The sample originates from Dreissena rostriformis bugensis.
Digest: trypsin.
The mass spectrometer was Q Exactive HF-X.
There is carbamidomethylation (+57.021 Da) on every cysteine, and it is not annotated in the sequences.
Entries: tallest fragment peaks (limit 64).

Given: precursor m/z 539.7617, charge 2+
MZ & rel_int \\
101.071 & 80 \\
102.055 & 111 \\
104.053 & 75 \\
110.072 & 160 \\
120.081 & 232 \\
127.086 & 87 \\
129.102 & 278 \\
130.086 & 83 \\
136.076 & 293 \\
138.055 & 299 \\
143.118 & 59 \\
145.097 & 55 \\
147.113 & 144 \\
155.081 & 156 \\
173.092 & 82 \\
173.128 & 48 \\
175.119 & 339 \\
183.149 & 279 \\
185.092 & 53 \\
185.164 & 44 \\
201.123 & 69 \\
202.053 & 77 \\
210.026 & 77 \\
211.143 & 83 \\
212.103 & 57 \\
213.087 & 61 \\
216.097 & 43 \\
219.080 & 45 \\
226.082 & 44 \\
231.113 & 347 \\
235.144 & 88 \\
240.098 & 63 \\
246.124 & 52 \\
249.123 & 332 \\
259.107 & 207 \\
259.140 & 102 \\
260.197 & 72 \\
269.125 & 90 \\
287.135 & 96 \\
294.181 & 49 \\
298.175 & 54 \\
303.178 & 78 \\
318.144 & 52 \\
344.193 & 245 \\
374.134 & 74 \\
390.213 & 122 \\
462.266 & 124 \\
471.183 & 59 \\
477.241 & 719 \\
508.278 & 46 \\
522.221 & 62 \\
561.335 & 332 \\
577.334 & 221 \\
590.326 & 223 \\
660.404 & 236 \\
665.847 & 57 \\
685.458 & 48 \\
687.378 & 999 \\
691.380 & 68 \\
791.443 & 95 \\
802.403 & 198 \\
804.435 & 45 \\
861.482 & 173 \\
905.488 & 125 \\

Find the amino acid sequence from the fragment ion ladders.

Precursor record: m/z 539.7617 | charge 2+ | neutral mass 1077.509 Da.

y series | from C-terminus | start H2O + H+ (19.018):
y1 175.119: +156.101 = R
y2 303.178: +128.059 = Q
y3 390.213: +87.035 = S
y4 477.241: +87.028 = S
y5 590.326: +113.085 = L/I
y6 687.378: +97.052 = P
y7 802.403: +115.025 = D
Mass difference, last y ion to MH+: 276.11 = perhaps E + F (order unknown)

Reading, N- to C-terminus: [gap 276.11]DPLSSQR (unresolved stretches are given as masses). L is written for L/I.

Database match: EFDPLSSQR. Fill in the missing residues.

276.11 Da is EF, whose residues add up to 276.111.
Calculated mass 1077.509 Da; observed 1077.509 Da.

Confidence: 99%
Labelled peaks: 175.119: y(1), 303.178: y(2), 390.213: y(3), 477.241: y(4), 590.326: y(5), 687.378: y(6), 344.193: y(6) 2+, 802.403: y(7), 259.107: b(2)-H2O, 374.134: b(3)-H2O, 471.183: b(4)-H2O, 102.055: a(1), 249.123: a(2), 173.128: int LS-CO, 183.149: int PL-CO, 185.092: int DP-CO, 201.123: int LS, 211.143: int PL, 213.087: int DP, 216.097: int SQ, 298.175: int PLS, 101.071: imm(Q), 120.081: imm(F)
Probably co-isolated: ATNMVVSSLR (2+, m/z 539.29): 173.092: b(2), 287.135: b(3), 462.266: y(4), 561.335: y(5), 660.404: y(6), 791.443: y(7), 905.488: y(8)